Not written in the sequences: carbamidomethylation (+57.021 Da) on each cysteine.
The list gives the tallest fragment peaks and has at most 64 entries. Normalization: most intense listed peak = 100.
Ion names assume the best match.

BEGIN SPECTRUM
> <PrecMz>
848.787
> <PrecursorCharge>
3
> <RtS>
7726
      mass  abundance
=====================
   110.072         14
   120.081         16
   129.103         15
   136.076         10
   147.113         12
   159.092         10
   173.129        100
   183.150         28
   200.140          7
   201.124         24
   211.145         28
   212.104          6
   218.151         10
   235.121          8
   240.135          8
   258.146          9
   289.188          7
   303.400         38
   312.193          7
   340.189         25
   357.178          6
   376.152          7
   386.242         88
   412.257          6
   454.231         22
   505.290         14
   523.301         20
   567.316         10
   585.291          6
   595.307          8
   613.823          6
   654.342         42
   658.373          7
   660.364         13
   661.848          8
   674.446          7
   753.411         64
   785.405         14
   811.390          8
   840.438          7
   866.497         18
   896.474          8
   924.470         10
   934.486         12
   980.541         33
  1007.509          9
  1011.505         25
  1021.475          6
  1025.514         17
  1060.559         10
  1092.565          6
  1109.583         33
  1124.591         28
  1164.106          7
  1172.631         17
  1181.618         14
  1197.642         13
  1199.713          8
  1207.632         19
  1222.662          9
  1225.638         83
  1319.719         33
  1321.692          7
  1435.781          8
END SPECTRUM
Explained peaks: y1 +K at 147.113, y2 +A at 218.151, y3 +A at 289.188, y4 +P at 386.242, y5 +H at 523.301, y6 +M at 654.342, y7 +V at 753.411, y8 +L at 866.497, y9 +N at 980.541, y10 +E at 1109.583, y11 +L at 1222.662, y12 +P at 1319.719, y12 2+ at 660.364, y21 2+ at 1172.631, b2 +SL at 201.124, b3 +G at 258.146, b7 at 785.405, b9 +PE at 1011.505, b10 +I at 1124.591, b11 +T at 1225.638, b12 2+ +P at 661.848, b13 +L at 1435.781, b16 2+ +ENL at 896.474, b21 2+ at 1164.106, y1-H2O at 129.103, y2-H2O at 200.140, y10-NH3 at 1092.565, b3-H2O at 240.135, b11-H2O at 1207.632, a2 at 173.129, a11 at 1197.642, int(PL-CO) at 183.150, int(PL) at 211.145, int(HP) at 235.121, int(ITP) at 312.193, int(PEI) at 340.189, int(LEN) at 357.178, int(PLEN) at 454.231, int(PLENL) at 567.316, Imm-H at 110.072, Imm-W at 159.092
Sequences that fit:
* SLGGWQRPEITPLENLVMHPAAK (confidence 99%)
Mods: none; Monoisotopic mass: 2543.3319 Da; Explained intensity: 80%; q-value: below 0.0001; Protein: Branched-chain-amino-acid aminotransferase (Bcat, Q9VYD5); Residues: 121-143; Residues the ladder does not order: S1-L2, G4-R7, P8-E9

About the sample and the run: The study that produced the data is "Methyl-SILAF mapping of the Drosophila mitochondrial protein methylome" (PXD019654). Sample from Drosophila melanogaster. enzyme=trypsin. Fragmentation method: HCD.